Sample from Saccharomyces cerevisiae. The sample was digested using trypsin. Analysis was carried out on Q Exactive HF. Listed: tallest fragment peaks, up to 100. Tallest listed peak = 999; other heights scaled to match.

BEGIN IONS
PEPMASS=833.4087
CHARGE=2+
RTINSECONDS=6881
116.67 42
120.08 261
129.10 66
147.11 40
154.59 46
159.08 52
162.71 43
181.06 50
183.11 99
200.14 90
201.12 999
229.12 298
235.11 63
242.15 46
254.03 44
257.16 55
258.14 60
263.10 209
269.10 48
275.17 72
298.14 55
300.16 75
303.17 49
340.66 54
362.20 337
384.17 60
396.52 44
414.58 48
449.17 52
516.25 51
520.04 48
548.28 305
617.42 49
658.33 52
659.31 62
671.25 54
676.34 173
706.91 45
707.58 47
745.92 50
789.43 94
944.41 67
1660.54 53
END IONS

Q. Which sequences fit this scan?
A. DLSDFDALLQWSQK
Posterior probability: 99%

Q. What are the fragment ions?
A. 120.08 -> Imm-F; 129.10 -> y1-18; 147.11 -> y1; 201.12 -> a2; 229.12 -> b2; 235.11 -> DF-28 internal; 242.15 -> LQ internal; 257.16 -> y2-18; 258.14 -> y2-17; 263.10 -> DF internal; 275.17 -> y2; 298.14 -> b3-18; 300.16 -> DAL internal; 362.20 -> y3; 449.17 -> DFDA internal; 548.28 -> y4; 658.33 -> y5-18; 659.31 -> y5-17; 676.34 -> y5; 789.43 -> y6

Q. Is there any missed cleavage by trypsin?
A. No.